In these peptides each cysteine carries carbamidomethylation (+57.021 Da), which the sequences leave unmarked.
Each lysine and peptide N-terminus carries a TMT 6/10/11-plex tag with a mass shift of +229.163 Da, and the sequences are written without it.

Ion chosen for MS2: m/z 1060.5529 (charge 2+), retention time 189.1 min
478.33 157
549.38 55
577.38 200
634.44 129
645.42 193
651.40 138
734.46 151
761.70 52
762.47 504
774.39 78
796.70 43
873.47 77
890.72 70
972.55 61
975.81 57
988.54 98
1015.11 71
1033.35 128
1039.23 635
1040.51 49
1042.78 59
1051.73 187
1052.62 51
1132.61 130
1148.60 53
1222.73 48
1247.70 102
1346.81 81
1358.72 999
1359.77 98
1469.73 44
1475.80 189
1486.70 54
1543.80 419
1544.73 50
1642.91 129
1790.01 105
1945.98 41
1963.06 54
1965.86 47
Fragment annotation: y(7) at 645.42; y(8) at 774.39; y(9) at 873.47; y(10) at 972.55; y(11) at 1132.61; y(13) at 1358.72; y(14) at 1486.70; y(15) at 1543.80; y(16) at 1642.91; y(17) at 1790.01; b(2) at 478.33; b(3) at 577.38; b(4) at 634.44; b(5) at 762.47; b(7) at 988.54; b(8) at 1148.60; b(9) at 1247.70; b(10) at 1346.81; b(11) at 1475.80; b(17) at 1945.98; y(14)-NH3 at 1469.73; a(3) at 549.38; a(5) at 734.46; prec-H2O^2+ at 1051.73; y(13) iso1 at 1359.77; y(15) iso1 at 1544.73
Assignment: TFVGQPECVVEGALSAAR, almost certain, 99%
PTMs: only the fixed ones
Mass error: -1.1 ppm
Matched intensity: 74%
Protein match: Formimidoyltransferase-cyclodeaminase (Ftcd, O88618)
Termini: one end was not made by the enzyme
Order not fixed by the main ion series: P6-E7, G12-A17

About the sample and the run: Sample species: Rattus norvegicus. Recorded for this sample: strain: Han Wistar (RjHan:WI); time: 12 weeks on diet; diet: CDAA and CSAA animals mixed in one TMT plex. Digested with trypsin. Which instrument and fragmentation? Orbitrap Fusion Lumos and CID. Fragment masses are of low resolution, good to about 0.5 m/z.